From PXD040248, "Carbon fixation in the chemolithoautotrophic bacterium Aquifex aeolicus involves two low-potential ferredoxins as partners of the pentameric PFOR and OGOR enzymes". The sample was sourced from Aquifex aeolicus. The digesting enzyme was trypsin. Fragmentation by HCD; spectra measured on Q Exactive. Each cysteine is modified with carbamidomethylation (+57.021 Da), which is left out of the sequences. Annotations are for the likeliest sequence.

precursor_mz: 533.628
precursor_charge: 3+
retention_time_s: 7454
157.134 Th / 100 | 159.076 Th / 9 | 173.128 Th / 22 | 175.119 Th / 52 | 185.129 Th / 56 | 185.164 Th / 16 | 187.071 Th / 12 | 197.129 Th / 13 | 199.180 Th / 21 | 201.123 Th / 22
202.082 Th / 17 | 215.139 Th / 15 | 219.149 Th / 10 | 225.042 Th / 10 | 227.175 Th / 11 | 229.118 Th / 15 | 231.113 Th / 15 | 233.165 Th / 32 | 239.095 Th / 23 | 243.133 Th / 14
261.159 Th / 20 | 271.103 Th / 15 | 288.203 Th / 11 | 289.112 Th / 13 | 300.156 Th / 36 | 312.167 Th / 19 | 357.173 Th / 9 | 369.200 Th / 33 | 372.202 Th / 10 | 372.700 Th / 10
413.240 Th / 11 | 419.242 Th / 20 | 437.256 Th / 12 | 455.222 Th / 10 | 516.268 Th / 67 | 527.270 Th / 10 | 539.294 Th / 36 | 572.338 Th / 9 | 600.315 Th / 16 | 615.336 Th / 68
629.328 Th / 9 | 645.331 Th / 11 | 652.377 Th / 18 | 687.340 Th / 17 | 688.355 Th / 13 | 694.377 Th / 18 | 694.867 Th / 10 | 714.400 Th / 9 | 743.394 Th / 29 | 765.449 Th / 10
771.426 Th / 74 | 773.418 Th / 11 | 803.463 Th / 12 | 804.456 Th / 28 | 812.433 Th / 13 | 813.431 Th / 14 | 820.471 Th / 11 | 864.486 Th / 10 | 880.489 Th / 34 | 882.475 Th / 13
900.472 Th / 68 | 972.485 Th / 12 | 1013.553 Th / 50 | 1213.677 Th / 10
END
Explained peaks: a2 = 157.134 | int. AS = 159.076 | int. SL-CO = 173.128 | y1 = 175.119 | b2 = 185.129 | int. EG = 187.071 | int. LL-CO = 199.180 | int. SL = 201.123 | int. SN = 202.082 | int. LE-CO = 215.139 | int. LL = 227.175 | int. LE = 243.133 | int. SNS-H2O = 271.103 | int. SNS = 289.112 | int. LEG = 300.156 | y3 = 369.200 | int. LLEG = 413.240 | b5-H2O = 455.222 | y4 = 516.268 | y5 = 615.336 | y6 = 714.400 | y14++ = 743.394 | y7 = 771.426 | y8 = 900.472 | y9 = 1013.553 | y11 = 1213.677
Top hit: LASNSLLEGVVFGHR (prob. 99%)
Modifications: none; Elemental formula: C71H115N21O21; Matched intensity: 59%; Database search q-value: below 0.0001; Protein match: L-aspartate oxidase (nadB, O66973); Measured neutral mass: 1597.862 Da